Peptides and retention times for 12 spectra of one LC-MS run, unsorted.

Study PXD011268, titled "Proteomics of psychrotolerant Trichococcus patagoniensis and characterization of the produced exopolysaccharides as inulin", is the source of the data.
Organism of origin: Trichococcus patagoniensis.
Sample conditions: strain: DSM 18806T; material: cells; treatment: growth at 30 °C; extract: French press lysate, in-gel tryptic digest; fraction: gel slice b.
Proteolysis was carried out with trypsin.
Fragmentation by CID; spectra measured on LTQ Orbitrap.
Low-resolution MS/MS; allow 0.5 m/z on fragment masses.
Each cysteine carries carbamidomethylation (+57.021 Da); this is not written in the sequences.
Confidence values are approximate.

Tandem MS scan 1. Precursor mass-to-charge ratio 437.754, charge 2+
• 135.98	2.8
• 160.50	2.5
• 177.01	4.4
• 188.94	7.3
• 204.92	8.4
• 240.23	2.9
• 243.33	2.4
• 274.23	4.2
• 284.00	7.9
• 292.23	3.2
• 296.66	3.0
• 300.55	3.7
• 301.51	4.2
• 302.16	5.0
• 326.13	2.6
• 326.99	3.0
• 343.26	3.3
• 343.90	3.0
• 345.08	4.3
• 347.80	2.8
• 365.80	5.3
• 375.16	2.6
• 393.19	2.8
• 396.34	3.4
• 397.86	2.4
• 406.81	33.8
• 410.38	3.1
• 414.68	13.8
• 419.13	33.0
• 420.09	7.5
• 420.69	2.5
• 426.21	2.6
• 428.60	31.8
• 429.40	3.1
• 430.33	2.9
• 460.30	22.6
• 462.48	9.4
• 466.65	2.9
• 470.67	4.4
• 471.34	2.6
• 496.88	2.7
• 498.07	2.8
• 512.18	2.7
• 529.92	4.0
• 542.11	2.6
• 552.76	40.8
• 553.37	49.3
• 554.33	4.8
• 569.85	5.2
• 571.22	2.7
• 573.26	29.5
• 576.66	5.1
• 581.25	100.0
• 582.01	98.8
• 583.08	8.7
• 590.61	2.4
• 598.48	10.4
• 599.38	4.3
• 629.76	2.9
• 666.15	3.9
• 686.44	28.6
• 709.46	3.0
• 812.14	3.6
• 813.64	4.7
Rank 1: TSLLDAVR, very high, 99%
Assignments: p-H2O++ (428.60), y5 (573.26), y6 (686.44), y4 (460.30), b2 (188.94), b3 (302.16), y3 (345.08), b5-H2O (512.18)
RT (min): 30.1

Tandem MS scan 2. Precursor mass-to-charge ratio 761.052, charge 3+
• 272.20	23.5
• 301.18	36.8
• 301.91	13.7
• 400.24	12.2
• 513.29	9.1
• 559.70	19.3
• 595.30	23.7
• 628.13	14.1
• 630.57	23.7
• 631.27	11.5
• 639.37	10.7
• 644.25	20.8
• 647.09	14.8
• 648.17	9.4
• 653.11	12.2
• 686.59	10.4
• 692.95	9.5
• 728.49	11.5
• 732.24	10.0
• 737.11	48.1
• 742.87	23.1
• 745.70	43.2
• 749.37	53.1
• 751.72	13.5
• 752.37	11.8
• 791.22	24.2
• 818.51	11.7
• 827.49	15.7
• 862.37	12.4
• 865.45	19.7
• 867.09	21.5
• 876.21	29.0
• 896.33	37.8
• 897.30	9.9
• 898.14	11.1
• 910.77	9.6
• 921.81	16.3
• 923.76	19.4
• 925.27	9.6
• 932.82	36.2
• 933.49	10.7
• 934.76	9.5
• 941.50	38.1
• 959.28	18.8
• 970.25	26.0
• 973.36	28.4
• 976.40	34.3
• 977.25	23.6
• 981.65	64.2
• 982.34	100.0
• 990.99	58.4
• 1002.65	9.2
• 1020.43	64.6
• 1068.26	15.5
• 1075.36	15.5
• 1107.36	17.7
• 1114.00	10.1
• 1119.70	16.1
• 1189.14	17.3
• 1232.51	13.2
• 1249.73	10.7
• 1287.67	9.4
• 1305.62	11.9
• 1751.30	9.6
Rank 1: QLTFGTDEKDAVNAYDIVPGK, very high, 99%
Assignments: b18-H2O++ or b18-NH3++ (982.34), b9 or y19++ (1020.43), b18++ (990.99), b14++ (745.70), b17++ (941.50), y17++ (896.33), y3 (301.18), b17-H2O++ or b17-NH3++ (932.82), y9 (976.40), y18++ (970.25), y7 (791.22), y9 13C (977.25), b12-H2O++ (644.25), b15++ (827.49), y10 (1075.36), b20++ or y20-H2O++ (1068.26), y18+++ (647.09), y6 (628.13), y8 (862.37), y4 (400.24), b12++ (653.11), b12 (1305.62), b15-H2O++ (818.51), y12++ or b6-NH3 (631.27), y5 (513.29)
RT (min): 35.3

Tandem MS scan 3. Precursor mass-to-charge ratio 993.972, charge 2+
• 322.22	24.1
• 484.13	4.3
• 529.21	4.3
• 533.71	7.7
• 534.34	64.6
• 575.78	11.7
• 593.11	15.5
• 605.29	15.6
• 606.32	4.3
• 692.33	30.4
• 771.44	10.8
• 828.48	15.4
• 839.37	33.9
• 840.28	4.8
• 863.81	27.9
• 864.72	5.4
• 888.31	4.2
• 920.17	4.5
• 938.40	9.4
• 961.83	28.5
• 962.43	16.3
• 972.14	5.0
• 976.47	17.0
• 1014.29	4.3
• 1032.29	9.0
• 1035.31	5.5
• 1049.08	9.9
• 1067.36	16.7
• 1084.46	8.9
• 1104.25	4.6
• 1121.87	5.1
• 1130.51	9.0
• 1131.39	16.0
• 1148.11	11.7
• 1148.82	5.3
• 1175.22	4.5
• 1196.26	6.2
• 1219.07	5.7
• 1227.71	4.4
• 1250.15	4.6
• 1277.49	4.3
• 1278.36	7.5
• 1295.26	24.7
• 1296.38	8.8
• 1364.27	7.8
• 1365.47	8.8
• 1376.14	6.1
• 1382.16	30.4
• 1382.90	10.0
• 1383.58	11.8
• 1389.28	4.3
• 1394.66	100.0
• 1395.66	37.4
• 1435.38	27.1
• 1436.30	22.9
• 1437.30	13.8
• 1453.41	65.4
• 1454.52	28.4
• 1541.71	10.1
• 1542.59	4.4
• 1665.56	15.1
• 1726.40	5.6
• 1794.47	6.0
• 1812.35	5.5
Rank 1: FIANM[Oxidation]PTEEVFSAPDFR, very high, 99%
Assignments: y12 (1394.66), b13 (1453.41), y4 or y9++ (534.34), y12 13C (1395.66), y7 (839.37), y6 (692.33), b13 13C (1454.52), y15++ (863.81), b13-H2O (1435.38), y2 (322.22), b13-H2O 13C (1436.30), y9 (1067.36), b10-NH3 (1131.39), y5 (605.29), b5 (593.11), y14++ (828.48), b15 (1665.56), y13++ (771.44), y13 (1541.71), y8 (938.40), b10-H2O (1130.51), b9-NH3 (1032.29), b12-NH3 (1365.47), b11-NH3 (1278.36), y7 13C (840.28), y13 13C (1542.59), y5 13C (606.32), b11-H2O (1277.49)
RT (min): 38.6

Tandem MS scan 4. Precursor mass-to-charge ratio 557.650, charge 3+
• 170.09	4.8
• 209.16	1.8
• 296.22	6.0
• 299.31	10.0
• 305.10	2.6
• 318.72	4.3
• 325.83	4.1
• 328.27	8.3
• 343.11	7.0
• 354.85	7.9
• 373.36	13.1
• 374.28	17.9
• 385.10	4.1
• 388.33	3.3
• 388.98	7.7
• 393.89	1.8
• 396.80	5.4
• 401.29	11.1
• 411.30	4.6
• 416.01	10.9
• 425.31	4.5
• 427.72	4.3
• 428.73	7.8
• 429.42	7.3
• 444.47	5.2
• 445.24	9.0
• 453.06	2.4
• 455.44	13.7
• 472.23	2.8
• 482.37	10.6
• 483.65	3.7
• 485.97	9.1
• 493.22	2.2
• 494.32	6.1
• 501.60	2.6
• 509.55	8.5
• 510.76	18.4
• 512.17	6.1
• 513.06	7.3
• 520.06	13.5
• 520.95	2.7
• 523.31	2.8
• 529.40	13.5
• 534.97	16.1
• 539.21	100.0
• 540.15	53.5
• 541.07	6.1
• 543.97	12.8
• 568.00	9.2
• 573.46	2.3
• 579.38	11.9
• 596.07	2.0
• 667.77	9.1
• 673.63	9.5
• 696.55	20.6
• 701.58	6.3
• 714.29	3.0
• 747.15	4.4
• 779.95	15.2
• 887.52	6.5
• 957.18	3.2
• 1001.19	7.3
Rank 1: QPVFLEPLPAFERK, very high, 99%
Assignments: y6++ (374.28), y9-H2O++ (534.97), y9++ (543.97), y4 (579.38), y11++ (673.63), b6 (714.29), b4 (472.23)
RT (min): 41.2

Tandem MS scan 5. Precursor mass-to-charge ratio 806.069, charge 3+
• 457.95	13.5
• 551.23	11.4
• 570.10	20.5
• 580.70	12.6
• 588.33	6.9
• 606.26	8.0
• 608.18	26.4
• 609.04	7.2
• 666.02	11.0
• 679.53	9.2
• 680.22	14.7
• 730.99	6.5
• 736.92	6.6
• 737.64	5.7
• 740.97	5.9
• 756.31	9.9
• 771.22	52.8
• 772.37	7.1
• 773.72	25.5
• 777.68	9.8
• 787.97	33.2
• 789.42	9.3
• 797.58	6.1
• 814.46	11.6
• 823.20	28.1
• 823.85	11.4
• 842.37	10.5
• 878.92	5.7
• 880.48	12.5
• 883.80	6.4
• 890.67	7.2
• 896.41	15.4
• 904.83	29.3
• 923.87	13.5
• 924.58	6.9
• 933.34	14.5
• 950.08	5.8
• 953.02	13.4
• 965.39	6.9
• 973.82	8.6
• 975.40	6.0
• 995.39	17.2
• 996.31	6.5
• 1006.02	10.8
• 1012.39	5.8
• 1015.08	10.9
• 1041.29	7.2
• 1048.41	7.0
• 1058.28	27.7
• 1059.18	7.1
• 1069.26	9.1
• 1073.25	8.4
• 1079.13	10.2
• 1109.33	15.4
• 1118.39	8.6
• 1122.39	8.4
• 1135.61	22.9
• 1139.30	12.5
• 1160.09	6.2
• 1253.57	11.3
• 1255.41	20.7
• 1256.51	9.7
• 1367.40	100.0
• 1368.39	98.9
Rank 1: WVHYGLTSTDVVDTAYGYQLK, very high, 99%
Assignments: y6 (771.22), b14++ (787.97), b16++ (904.83), b15++ (823.20), y9 (1058.28), y5 (608.18), b20++ (1135.61), b12++ (680.22), b17++ (933.34), b10++ (580.70), b15-H2O++ (814.46), y4 (551.23), b18++ (1015.08), b18-H2O++ (1006.02), y7 (842.37), b19++ (1079.13), b6 (756.31), y9-NH3 (1041.29), y5 13C (609.04), y9 13C (1059.18), y6 13C (772.37), y13++ (736.92)
RT (min): 38.7

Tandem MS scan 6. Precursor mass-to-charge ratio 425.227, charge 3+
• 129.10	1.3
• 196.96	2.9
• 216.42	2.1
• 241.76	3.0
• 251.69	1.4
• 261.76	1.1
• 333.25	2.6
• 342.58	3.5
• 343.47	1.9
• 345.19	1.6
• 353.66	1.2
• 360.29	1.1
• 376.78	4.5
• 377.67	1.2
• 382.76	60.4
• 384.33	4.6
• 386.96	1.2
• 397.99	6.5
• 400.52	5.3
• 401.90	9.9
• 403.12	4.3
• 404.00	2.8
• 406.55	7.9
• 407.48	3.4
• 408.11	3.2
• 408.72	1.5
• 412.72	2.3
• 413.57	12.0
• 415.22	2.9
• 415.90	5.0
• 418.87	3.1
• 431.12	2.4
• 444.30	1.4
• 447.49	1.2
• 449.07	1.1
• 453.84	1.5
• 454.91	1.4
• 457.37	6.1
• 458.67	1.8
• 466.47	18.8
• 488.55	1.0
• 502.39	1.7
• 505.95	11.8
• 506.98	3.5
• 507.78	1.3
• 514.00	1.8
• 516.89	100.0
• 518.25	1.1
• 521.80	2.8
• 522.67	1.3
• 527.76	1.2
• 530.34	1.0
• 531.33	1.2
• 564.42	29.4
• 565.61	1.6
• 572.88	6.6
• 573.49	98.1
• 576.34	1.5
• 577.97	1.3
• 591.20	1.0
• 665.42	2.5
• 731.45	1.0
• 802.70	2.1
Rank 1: GALTEHYAAGKR, very high, 99%
Assignments: y9++ (516.89), y10++ (573.49), y10+++ (382.76), y10-H2O++ (564.42), y8++ (466.47), y7++ (401.90), y6++ (333.25), y6 (665.42)
RT (min): 11.3

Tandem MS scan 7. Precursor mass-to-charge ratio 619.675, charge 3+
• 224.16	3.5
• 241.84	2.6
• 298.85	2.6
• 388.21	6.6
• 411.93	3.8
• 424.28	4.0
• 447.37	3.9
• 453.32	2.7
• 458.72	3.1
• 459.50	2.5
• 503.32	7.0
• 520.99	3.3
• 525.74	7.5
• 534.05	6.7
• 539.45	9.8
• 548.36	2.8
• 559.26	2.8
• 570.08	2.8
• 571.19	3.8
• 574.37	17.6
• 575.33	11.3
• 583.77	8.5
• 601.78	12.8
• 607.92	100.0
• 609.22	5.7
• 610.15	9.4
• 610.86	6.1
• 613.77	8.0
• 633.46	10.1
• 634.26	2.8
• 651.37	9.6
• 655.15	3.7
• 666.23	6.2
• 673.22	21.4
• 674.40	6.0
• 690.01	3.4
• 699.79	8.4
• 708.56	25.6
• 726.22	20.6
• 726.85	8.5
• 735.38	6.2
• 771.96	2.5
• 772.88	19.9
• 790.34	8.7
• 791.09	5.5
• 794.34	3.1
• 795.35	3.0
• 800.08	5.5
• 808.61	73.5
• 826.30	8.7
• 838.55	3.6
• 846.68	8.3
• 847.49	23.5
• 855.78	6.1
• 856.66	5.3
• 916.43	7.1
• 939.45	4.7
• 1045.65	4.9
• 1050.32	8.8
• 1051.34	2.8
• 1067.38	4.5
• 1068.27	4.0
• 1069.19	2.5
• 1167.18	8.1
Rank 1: QIAENAGKEGSVVADKIK, very high, 99%
Assignments: y16++ (808.61), y14++ (708.56), y6 (673.22), b15-H2O++ (726.22), y15++ (772.88), y5 (574.37), b13-H2O++ (633.46), y16+++ (539.45), y13++ (651.37), b6-NH3 (610.15), b16-H2O++ (790.34), b12-H2O++ (583.77), y9 (916.43), y4 (503.32), y3 (388.21), b15++ (735.38), b7-H2O (666.23), y6 13C (674.40), b6-H2O (609.22), y10 (1045.65), b2-H2O (224.16), b8-H2O (794.34), y9++ (458.72)
RT (min): 19.0

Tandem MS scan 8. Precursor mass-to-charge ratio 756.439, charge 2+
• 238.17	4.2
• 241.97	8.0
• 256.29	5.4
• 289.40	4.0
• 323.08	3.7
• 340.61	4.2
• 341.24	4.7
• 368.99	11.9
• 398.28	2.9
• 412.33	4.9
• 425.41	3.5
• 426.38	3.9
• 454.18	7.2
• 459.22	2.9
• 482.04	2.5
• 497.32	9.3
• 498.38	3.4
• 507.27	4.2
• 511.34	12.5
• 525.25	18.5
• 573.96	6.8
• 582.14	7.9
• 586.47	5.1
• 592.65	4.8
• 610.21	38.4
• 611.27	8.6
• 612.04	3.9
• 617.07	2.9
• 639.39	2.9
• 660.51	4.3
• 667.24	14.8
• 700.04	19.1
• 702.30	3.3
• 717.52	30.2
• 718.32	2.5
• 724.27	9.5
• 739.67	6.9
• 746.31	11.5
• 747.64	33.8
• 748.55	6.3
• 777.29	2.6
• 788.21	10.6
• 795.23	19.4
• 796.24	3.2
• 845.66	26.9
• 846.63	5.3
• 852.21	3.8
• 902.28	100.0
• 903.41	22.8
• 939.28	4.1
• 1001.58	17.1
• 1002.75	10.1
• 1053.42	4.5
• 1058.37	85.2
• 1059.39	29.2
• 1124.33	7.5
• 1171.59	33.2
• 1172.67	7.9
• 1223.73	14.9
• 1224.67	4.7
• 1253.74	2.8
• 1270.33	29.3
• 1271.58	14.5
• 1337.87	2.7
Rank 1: IKVIGVGGAGSNAVNR, very high, 99%
Assignments: y10 (902.28), y12 (1058.37), b6 (610.21), p-H2O++ (747.64), y13 (1171.59), y7 (717.52), y14 (1270.33), y12 13C (1059.39), y10 13C (903.41), b9 (795.23), y15++ or y7-NH3 (700.04), y11 (1001.58), b14 (1223.73), b7 (667.24), b5 (511.34), y8 (788.21), y11 13C (1002.75), b8 (724.27), b6 13C (611.27), b2 (241.97), a6 (582.14), y13 13C (1172.67), b13 (1124.33), b4 (454.18), b3 (341.24), b14 13C (1224.67), b12 (1053.42), b11 (939.28), b10 (852.21), b3-H2O (323.08), b9 13C (796.24), a7 (639.39), y4 (459.22), b9-H2O (777.29)
RT (min): 20.4

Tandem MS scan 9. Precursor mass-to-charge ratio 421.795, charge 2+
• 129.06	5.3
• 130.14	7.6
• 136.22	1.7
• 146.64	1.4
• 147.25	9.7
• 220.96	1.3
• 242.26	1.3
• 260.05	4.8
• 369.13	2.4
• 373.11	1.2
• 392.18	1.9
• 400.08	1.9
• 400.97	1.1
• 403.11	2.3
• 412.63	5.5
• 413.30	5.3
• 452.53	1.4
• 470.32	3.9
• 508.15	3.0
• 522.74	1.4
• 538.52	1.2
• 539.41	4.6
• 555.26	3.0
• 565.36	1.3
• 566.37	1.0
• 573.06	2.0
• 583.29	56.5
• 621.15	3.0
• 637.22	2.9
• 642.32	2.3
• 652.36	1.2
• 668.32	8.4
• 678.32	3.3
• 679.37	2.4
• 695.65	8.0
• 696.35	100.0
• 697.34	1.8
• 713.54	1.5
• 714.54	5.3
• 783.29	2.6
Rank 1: RIVTLLK, high, 95%
Assignments: b6 (696.35), b5 (583.29), y1 (147.25), y6-H2O (668.32), y2 (260.05), b4 (470.32), b6-H2O (678.32), b3 (369.13), b6 13C (697.34)
RT (min): 22.3

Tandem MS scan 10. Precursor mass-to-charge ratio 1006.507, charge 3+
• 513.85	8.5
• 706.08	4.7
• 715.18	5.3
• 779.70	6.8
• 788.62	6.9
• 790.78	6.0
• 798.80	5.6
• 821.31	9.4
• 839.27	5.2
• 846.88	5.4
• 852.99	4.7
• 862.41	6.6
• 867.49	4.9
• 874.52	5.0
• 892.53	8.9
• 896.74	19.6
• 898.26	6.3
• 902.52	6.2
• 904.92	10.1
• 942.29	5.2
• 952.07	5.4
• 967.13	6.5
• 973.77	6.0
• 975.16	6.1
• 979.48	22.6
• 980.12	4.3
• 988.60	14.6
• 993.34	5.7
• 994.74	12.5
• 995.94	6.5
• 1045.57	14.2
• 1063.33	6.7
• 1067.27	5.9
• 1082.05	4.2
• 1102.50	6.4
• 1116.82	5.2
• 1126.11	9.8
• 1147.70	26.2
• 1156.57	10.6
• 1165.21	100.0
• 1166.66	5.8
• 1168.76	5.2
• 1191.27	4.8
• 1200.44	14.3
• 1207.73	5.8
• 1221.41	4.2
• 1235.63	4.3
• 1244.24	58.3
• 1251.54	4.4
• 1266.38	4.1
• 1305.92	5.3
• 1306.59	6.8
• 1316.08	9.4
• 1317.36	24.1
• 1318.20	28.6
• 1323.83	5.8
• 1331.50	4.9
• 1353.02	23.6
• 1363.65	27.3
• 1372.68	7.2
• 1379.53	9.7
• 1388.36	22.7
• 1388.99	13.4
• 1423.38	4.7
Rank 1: QIAAM[Oxidation]SAPVISSVGHETDTTLADFVADVR, very high, 99%
Assignments: y22++ (1165.21), y24++ (1244.24), b27-H2O++ (1363.65), b23-H2O++ (1147.70), y26++ (1353.02), y9-NH3 (988.60), y23++ (1200.44), y27++ (1388.99), y7 (821.31), y8 (892.53), b27++ (1372.68), y18++ (967.13), y20++ (1067.27), y11 (1207.73), y21++ (1116.82), b9-H2O (867.49)
RT (min): 48.4

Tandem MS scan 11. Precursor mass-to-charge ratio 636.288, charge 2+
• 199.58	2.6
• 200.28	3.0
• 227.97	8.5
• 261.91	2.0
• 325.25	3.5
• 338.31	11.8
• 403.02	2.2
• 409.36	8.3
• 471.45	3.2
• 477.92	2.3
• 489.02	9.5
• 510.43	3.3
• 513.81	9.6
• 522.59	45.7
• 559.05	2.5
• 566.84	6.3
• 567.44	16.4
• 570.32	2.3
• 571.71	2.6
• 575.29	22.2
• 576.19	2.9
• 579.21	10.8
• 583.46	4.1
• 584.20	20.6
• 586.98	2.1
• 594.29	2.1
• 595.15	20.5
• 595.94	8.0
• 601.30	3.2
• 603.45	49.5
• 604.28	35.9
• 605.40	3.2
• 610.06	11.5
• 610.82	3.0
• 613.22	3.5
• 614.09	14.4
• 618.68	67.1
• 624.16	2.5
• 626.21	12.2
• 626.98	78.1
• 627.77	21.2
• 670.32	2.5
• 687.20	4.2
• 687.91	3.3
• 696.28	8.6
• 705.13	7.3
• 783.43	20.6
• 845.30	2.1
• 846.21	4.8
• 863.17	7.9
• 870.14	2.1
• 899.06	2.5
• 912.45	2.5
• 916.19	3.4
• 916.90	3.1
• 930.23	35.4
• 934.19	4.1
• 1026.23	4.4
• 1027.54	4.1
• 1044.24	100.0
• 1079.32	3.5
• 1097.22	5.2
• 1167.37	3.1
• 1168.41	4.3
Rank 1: NLNM[Oxidation]SEGTAYR, very high, 99%
Assignments: y9 (1044.24), p-H2O++ (626.98), y9++ (522.59), y8 (930.23), y7 (783.43), y5 (567.44), y2 (338.31), y10++ (579.21), y9-H2O++ (513.81), b4 (489.02), y6 (696.28), b2 (227.97), y3 (409.36), b8 (863.17), b6 (705.13), b10 (1097.22), b8-NH3 (846.21), b6-H2O (687.20), b9 (934.19), b10-H2O (1079.32), b3-NH3 (325.25), b9-H2O (916.19), b5-NH3 (559.05), b8-H2O (845.30)
RT (min): 13.4

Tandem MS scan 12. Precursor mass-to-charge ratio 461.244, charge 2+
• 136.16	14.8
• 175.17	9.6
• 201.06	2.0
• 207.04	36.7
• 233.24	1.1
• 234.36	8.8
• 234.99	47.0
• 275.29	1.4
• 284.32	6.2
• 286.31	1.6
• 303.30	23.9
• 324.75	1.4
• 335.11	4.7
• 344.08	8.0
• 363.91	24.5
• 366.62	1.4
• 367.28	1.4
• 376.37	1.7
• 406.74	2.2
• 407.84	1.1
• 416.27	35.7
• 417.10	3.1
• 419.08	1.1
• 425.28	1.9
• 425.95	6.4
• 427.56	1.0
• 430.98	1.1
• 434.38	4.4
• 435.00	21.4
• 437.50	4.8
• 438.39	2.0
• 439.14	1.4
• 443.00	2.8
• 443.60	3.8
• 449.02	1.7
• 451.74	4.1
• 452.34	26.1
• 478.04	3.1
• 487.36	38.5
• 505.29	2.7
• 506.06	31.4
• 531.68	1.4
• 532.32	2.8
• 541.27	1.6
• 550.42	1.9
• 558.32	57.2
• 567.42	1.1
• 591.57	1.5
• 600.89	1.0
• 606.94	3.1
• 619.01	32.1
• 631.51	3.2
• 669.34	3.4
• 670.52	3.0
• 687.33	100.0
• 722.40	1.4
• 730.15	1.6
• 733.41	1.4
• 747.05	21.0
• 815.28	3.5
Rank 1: AYEAALQR, very high, 99%
Assignments: y6 (687.33), y5 (558.32), b2 (234.99), y4 (487.36), a2 (207.04), y3 (416.27), b6 (619.01), b5 (506.06), p-H2O++ (452.34), b3 (363.91), y2 (303.30), b4 (435.00), b7 (747.05), imm(Y) (136.16), y1 (175.17), y6++ (344.08), y7++ (425.95), y6-H2O (669.34)
RT (min): 15.4